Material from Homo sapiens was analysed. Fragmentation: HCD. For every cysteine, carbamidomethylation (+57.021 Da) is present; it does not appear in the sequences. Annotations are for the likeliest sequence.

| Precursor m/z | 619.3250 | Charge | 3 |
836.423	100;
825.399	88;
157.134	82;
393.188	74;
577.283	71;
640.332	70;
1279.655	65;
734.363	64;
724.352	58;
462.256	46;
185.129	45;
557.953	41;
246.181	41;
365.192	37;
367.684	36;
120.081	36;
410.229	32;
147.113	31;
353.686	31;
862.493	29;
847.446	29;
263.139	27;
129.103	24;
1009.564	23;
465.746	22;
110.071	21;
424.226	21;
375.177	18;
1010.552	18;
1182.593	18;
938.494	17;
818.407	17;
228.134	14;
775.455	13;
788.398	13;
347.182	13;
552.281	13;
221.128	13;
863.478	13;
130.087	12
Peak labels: y1 +K 147.11 | y2 +V 246.18 | y4 +SE 462.26 | y5 +N(+0.98) 577.28 | y6 +F 724.35 | y7 +T 825.40 | y11 1279.66 | y11^2+ 640.33 | y15^2+ 836.42 | y15^3+ 557.95 | b2 +LA 185.13 | y1-18 129.10 | y1-17 130.09 | a2 157.13 | PGTH internal 393.19 | immonium H 110.07 | immonium F 120.08
Best match: LAPGTHPPFITFN(+0.98)SEVK
Conf.: almost certain
Other contenders: none close
Mods: deamidation on N13
Calculated mass: 1854.9516 Da
Protein: Chloride intracellular channel protein 4 (CLIC4, Q9Y696)
Precursor neutral mass: 1854.953 Da
Order taken from the database: L1-A2, P3-H6, P7-I10, S14-E15